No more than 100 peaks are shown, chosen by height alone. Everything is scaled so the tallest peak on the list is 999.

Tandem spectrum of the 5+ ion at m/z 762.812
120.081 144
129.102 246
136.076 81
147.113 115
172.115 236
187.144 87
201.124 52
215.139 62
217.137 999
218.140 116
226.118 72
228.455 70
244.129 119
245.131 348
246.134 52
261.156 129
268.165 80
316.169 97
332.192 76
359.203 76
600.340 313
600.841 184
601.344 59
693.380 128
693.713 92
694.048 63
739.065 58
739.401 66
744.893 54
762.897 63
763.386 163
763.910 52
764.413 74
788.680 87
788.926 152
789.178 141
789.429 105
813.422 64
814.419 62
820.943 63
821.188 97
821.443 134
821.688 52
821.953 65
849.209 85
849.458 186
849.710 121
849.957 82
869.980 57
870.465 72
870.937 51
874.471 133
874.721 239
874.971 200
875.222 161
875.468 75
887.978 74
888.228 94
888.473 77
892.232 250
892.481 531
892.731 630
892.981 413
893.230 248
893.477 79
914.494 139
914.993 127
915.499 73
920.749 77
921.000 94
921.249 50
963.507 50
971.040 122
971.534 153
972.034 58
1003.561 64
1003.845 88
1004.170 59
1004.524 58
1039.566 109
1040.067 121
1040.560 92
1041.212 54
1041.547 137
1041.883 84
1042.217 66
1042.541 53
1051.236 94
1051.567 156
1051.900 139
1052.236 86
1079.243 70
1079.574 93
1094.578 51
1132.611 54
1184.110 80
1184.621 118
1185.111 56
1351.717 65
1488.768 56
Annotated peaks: 147.113: y1+ +K, 261.156: y2+ +N, 332.192: y3+ +A, 600.340: y10++, 914.494: y16++, 971.040: y17++ +L, 1039.566: y18++ +H, 693.380: y18+++, 739.065: y19+++ +H, 1051.236: y27+++, 245.131: b2+ +ML, 316.169: b3+ +A, 129.102: y1-H2O+, 244.129: y2-NH3+, 870.465: y15-NH3++, 217.137: a2+, 218.140: a2+ iso1, 246.134: b2+ iso1, 600.841: y10++ iso1, 601.344: y10++ iso2, 693.713: y18+++ iso1, 694.048: y18+++ iso2, 739.401: y19+++ iso1, 914.993: y16++ iso1, 915.499: y16++ iso2, 971.534: y17++ iso1, 972.034: y17++ iso2, 1040.067: y18++ iso1, 1040.560: y18++ iso2, 1051.567: y27+++ iso1, 1051.900: y27+++ iso2, 1052.236: y27+++ iso3
Candidate sequences:
  MLATLEPEQRAEIIHHLADLLTDQRDEILLANK - 90%
Mods: none
Formula: C166H277N47O53S
Monoisotopic mass: 3809.0146 Da
Explained intensity: 38%
Bond coverage: 11 of 32
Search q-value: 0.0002
From protein: Delta-1-pyrroline-5-carboxylate synthase (ALDH18A1, P54886)
Protein's organism: Homo sapiens

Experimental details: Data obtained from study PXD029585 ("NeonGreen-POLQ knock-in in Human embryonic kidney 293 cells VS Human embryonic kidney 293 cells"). The analysed material came from Homo sapiens. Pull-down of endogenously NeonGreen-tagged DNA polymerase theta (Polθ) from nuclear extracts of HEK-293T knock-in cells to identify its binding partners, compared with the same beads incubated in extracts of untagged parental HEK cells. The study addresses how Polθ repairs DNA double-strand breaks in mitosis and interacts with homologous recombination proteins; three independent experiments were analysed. Experimental condition: strain: HEK-293T; material: nuclear extract; extract: mNeonGreen-Trap immunoprecipitation. The digesting enzyme was trypsin. MS2 spectra: HCD, acquired on Orbitrap Exploris 480.